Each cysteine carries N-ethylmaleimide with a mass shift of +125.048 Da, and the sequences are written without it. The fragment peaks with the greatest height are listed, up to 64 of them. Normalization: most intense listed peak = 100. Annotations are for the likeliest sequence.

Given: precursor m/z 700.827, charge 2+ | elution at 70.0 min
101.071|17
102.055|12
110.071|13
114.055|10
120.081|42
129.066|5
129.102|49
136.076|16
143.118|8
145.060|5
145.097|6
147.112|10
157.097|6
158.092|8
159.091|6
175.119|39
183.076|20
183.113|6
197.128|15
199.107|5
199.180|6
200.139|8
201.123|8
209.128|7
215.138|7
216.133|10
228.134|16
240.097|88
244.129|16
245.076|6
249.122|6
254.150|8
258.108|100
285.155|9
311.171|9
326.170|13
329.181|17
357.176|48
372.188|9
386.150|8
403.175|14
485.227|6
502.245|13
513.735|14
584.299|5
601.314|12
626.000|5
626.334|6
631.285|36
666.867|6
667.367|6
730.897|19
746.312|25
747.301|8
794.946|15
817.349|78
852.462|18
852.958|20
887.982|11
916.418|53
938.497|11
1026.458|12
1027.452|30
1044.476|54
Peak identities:
imm. Q	101.071
imm. E	102.055
b1	114.055
internal-GV-CO	129.102
internal-SG	145.060
internal-GV	157.097
y1-NH3	158.092
y1	175.119
b2-H2O	183.076
internal-VQ-CO	200.139
internal-VQ	228.134
b3-H2O	240.097
internal-SGV	244.129
internal-DE	245.076
b3	258.108
internal-GVQ	285.155
a4	329.181
b4	357.176
internal-SGVQ	372.188
y2-NH3	386.150
y2	403.175
y3	502.245
y8-H2O^2	513.735
b6	584.299
y4	631.285
y5	746.312
y6	817.349
y7	916.418
y8-H2O	1026.458
y8-NH3	1027.452
y8	1044.476
Suggested sequence: [Acetyl]-ASGVQVADEVCR
Assignment confidence: 99%
Could also be: none
PTMs: acetylation on the N-terminus; Molecular formula: C57H93N17O22S; Calculated monoisotopic mass: 1399.6402 Da; Bond coverage: 10 of 11; Neutral mass: 1399.639 Da; Order taken from the database: S2-G3

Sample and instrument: The origin of the sample is Rattus norvegicus. The sample: material: cardiac mitochondria; treatment: ex vivo ischemia-reperfusion; medium: hyperglycemic Krebs-Henseleit buffer. Proteolysis was carried out with trypsin. Instrument | Q Exactive HF.